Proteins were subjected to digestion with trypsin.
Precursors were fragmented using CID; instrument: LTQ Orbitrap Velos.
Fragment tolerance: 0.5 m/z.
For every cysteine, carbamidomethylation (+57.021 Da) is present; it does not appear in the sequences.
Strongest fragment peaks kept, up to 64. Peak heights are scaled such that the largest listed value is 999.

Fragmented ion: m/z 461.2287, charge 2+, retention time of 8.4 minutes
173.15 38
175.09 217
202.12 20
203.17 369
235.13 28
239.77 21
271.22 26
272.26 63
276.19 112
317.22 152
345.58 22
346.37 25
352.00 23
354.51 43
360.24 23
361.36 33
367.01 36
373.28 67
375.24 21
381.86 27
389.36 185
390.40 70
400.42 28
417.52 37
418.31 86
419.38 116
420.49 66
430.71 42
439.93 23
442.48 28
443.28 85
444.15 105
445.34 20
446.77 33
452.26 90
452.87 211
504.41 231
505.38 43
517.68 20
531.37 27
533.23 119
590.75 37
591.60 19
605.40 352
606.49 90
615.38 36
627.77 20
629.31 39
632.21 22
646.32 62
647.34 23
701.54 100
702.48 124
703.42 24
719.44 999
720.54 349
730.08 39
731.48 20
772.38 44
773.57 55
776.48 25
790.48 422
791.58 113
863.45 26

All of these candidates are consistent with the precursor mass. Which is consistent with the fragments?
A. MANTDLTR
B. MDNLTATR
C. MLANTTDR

Choice A, MANTDLTR.

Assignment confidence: very high, 99%
Annotated peaks:
ion	m/z
y2	276.19
y3	389.36
y4	504.41
y5	605.40
y6	719.44
y6^2	360.24
y7	790.48
b2	203.17
b3	317.22
b4	418.31
b5	533.23
b6	646.32
y6-NH3	702.48
y7-H2O	772.38
b6-NH3	629.31
y1 or a2	175.09
precursor-H2O^2	452.26
y4+i	505.38
y5+i	606.49
b6+i	647.34
y6-NH3+i	703.42
y6+i	720.54
y7+i	791.58